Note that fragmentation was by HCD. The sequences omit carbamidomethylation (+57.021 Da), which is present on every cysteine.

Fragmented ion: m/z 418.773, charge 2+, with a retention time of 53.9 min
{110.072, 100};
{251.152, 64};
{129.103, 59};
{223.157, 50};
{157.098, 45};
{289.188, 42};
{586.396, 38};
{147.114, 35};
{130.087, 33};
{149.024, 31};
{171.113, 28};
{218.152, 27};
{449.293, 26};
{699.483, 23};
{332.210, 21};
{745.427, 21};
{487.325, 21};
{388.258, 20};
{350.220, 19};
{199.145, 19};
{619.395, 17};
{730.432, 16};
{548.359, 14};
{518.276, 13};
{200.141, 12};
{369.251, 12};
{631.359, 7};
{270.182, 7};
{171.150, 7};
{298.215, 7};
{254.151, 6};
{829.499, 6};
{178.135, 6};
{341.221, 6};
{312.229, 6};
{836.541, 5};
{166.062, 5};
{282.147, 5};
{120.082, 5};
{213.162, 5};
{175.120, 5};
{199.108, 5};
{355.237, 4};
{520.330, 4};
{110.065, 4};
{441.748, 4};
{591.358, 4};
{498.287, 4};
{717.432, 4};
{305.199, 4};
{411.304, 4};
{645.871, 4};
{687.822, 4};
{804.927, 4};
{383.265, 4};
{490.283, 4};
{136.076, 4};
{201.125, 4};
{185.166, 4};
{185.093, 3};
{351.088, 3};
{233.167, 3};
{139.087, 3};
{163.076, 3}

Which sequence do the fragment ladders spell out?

Given a precursor m/z of 418.773 and a charge of 2+, the neutral mass equals 835.531 Da.

y series from the C-terminal end, starting value H2O + H+ (19.018):
y1 147.114: +128.096 = K
y2 218.152: +71.038 = A
y3 289.188: +71.036 = A
y4 388.258: +99.070 = V
y5 487.325: +99.067 = V
y6 586.396: +99.071 = V
y7 699.483: +113.087 = L/I
Mass difference, last y ion to MH+: 137.06 = H

Starting from a proton (1.007), the b series reads from the N-terminus:
b2 251.152: +250.145 = a gap, perhaps H + L/I
b3 350.220: +99.068 = V
b4 449.293: +99.073 = V
b5 548.359: +99.066 = V
b6 619.395: +71.036 = A
Last b -> MH+ - H2O (whole peptide): 199.13 = a gap, perhaps A + K

Answer: the peptide is HLVVVAAK, with calculated mass 835.528 Da. The steps do not tell L from I, so the letters chosen there are not shown by the ladders.

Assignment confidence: 0.99
Ions assigned:
ion	m/z
H immonium	110.072
b2	251.152
y1-H2O	129.103
a2	223.157
y3	289.188
y6	586.396
y1	147.114
y1-NH3	130.087
VA internal	171.113
y2	218.152
b4	449.293
y7	699.483
b3-H2O	332.210
y5	487.325
y4	388.258
b3	350.220
VV internal	199.145
b6	619.395
b5	548.359
y2-H2O	200.141
VVVA internal	369.251
VVA internal	270.182
VV-CO internal	171.150
VVV internal	298.215
VVAA internal	341.221
LVV internal	312.229
precursor	836.541
LV internal	213.162
y2-NH3	201.125
LV-CO internal	185.166